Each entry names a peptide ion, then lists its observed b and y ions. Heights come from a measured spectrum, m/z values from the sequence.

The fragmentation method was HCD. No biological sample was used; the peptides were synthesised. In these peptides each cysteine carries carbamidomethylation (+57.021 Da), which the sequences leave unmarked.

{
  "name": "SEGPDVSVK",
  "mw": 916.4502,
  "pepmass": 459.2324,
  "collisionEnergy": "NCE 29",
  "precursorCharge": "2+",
  "peaks": {"147.113": [6, "y1"], "217.082": [39, "b2"], "246.181": [2, "y2"], "274.103": [6, "b3"], "322.684": [10, "y6++"], "333.213": [13, "y3"], "351.195": [9, "y7++"], "415.716": [1, "y8++"], "432.282": [9, "y4"], "547.309": [7, "y5"], "644.361": [15, "y6"], "701.383": [100, "y7"], "830.425": [2, "y8"]}
}

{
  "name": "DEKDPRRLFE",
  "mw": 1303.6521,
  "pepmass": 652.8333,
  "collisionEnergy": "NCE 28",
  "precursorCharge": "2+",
  "peaks": {"148.060": [2, "y1"], "245.077": [1, "b2"], "295.129": [1, "y2"], "373.172": [2, "b3"], "409.238": [100, "y6++"], "449.230": [2, "b7++"], "466.751": [3, "y7++"], "488.199": [24, "b4"], "505.773": [2, "b8++"], "530.799": [14, "y8++"], "564.314": [1, "y4"], "579.307": [8, "b9++"], "595.320": [37, "y9++"], "741.353": [1, "b6"], "817.468": [18, "y6"], "932.495": [1, "y7"]}
}

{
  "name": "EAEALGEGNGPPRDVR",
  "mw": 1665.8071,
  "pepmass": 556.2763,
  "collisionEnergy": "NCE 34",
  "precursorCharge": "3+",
  "peaks": {"175.119": [19, "y1"], "201.087": [26, "b2"], "274.187": [97, "y2"], "330.130": [7, "b3"], "370.214": [3, "y6++"], "389.214": [4, "y3"], "398.725": [3, "y7++"], "484.257": [16, "y9++"], "548.778": [6, "y10++"], "577.289": [100, "y11++"], "633.831": [38, "y12++"], "669.350": [27, "y13++"], "733.871": [15, "y14++"], "769.390": [3, "y15++"]}
}

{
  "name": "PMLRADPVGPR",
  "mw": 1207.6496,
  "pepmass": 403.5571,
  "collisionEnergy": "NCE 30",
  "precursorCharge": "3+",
  "peaks": {"136.589": [1, "y2++"], "165.100": [1, "y3++"], "175.119": [8, "y1"], "229.101": [6, "b2"], "249.646": [2, "b4++"], "263.161": [5, "y5++"], "272.172": [3, "y2"], "285.165": [1, "b5++"], "329.193": [29, "y3"], "342.185": [1, "b3"], "342.679": [50, "b6++"], "391.205": [3, "b7++"], "428.262": [9, "y4"], "434.243": [3, "y8++"], "469.250": [1, "b9++"], "490.785": [48, "y9++"], "498.286": [1, "b4"], "517.776": [1, "b10++"], "525.314": [95, "y5"], "556.306": [100, "y10++"], "569.323": [1, "b5"], "640.341": [1, "y6"], "684.350": [12, "b6"], "711.378": [3, "y7"], "781.403": [4, "b7"], "937.492": [1, "b9"]}
}

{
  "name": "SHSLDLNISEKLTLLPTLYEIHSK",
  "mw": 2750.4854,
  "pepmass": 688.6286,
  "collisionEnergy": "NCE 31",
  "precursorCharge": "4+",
  "peaks": {"147.113": [7, "y1"], "225.098": [51, "b2"], "234.145": [13, "y2"], "312.130": [8, "b3"], "371.204": [19, "y3"], "388.701": [12, "y6++"], "425.214": [3, "b4"], "440.730": [2, "b8++"], "445.243": [8, "y7++"], "484.288": [16, "y4"], "495.766": [2, "y8++"], "540.241": [13, "b5"], "544.293": [86, "y9++"], "600.835": [5, "y10++"], "612.815": [3, "b11++"], "613.330": [29, "y5"], "653.325": [13, "b6"], "669.357": [14, "b12++"], "719.880": [33, "b13++"], "776.394": [100, "y6"], "832.965": [41, "b15++"], "880.452": [30, "b8"], "889.478": [33, "y7"], "932.015": [7, "b17++"], "936.527": [4, "y16++"], "967.484": [6, "b9"], "988.557": [2, "b18++"], "990.525": [24, "y8"], "1087.578": [44, "y9"], "1096.527": [9, "b10"], "1337.706": [2, "b12"]}
}

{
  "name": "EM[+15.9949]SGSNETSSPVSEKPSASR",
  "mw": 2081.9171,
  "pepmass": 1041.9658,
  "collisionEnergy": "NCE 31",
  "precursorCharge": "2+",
  "peaks": {"175.119": [8, "y1"], "262.151": [7, "y2"], "277.085": [4, "b2"], "333.188": [3, "y3"], "364.117": [3, "b3"], "420.220": [7, "y4"], "517.273": [100, "y5"], "529.285": [3, "y10++"], "645.368": [37, "y6"], "751.256": [3, "b7"], "774.410": [10, "y7"], "788.384": [4, "y15++"], "831.900": [3, "y16++"], "832.359": [3, "b16++"], "860.411": [6, "y17++"], "861.442": [32, "y8"], "903.927": [18, "y18++"], "977.445": [5, "y19++"], "1057.564": [64, "y10"], "1144.596": [26, "y11"], "1231.628": [30, "y12"], "1332.675": [31, "y13"], "1461.718": [13, "y14"], "1575.761": [9, "y15"], "1662.793": [4, "y16"]}
}

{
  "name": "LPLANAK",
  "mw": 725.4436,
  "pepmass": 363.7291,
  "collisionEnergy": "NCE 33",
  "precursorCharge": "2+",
  "peaks": {"147.113": [23, "y1"], "211.144": [23, "b2"], "218.150": [15, "y2"], "307.187": [100, "y6++"], "332.193": [22, "y3"], "403.230": [74, "y4"], "516.314": [79, "y5"], "613.367": [43, "y6"]}
}

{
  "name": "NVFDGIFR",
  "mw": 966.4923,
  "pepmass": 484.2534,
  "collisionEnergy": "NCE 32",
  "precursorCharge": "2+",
  "peaks": {"175.119": [7, "y1"], "214.119": [18, "b2"], "322.187": [4, "y2"], "361.187": [2, "b3"], "377.698": [1, "y6++"], "435.271": [1, "y3"], "492.293": [48, "y4"], "533.235": [1, "b5"], "607.320": [27, "y5"], "754.388": [100, "y6"], "853.457": [2, "y7"]}
}

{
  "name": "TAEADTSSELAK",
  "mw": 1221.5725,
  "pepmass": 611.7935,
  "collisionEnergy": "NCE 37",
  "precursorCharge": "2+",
  "peaks": {"147.113": [13, "y1"], "173.092": [100, "b2"], "218.150": [21, "y2"], "302.135": [23, "b3"], "331.234": [23, "y3"], "373.172": [1, "b4"], "460.277": [10, "y4"], "547.309": [18, "y5"], "634.341": [27, "y6"], "735.388": [28, "y7"], "850.415": [28, "y8"], "921.452": [34, "y9"], "1050.495": [23, "y10"], "1121.532": [1, "y11"]}
}

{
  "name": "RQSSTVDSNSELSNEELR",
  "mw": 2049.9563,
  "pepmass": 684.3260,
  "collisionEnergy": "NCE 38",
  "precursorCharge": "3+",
  "peaks": {"175.119": [21, "y1"], "285.167": [4, "b2"], "288.203": [32, "y2"], "372.199": [4, "b3"], "387.691": [1, "b7++"], "417.246": [12, "y3"], "459.231": [7, "b4"], "531.744": [7, "b10++"], "546.288": [11, "y4"], "560.279": [37, "b5"], "659.347": [37, "b6"], "660.331": [37, "y5"], "747.363": [100, "y6"], "774.374": [74, "b7"], "860.447": [69, "y7"], "975.449": [19, "b9"], "989.490": [24, "y8"], "1062.481": [4, "b10"], "1076.522": [17, "y9"], "1190.565": [3, "y10"], "1191.524": [14, "b11"]}
}